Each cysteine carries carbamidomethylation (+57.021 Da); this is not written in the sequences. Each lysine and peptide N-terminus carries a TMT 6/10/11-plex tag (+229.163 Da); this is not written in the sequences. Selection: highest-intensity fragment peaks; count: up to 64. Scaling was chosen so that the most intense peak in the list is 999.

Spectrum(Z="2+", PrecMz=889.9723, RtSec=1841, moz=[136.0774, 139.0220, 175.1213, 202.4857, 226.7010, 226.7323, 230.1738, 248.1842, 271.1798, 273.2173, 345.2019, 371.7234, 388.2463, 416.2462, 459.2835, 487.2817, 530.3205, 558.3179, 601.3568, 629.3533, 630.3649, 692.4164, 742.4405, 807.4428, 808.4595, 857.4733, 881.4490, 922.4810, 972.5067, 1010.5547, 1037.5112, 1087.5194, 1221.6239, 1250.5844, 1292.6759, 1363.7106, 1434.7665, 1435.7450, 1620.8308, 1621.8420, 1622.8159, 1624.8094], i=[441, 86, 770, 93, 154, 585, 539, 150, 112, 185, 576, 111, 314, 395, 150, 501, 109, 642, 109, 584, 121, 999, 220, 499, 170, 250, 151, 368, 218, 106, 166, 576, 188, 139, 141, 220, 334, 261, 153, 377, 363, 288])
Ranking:
#1 DAAAAIDDDYLGAIR (secure, 99%)
Theoretical neutral mass: 1777.9049 Da
Precursor mass error: +14.1 ppm
Bond coverage: 12 of 14
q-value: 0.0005
Neutral mass: 1777.930 Da
Order not fixed by the main ion series: G12-I14
Peak annotations: immonium Y at 136.0774, y1 at 175.1213, tag ion at 230.1738, y2-NH3 at 271.1798, b1 at 345.2019, a2 at 388.2463, b2 at 416.2462, a3 at 459.2835, b3 at 487.2817, a4 at 530.3205, b4 at 558.3179, a5 at 601.3568, b5 at 629.3533, b5 iso1 at 630.3649, y6 at 692.4164, b6 at 742.4405, y7 at 807.4428, y7 iso1 at 808.4595, b7 at 857.4733, p-NH3²⁺ at 881.4490, y8 at 922.4810, b8 at 972.5067, y9 at 1037.5112, b9 at 1087.5194, y11 at 1221.6239, b10 at 1250.5844, y12 at 1292.6759, b11 at 1363.7106, y14 at 1434.7665

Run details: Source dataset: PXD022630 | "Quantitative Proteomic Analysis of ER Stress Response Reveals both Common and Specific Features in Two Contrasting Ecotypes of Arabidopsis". In terms of species, the sample is from Arabidopsis thaliana. Sample details: material: whole seedlings. Protease used: trypsin. Fragmentation: HCD; instrument: Q Exactive.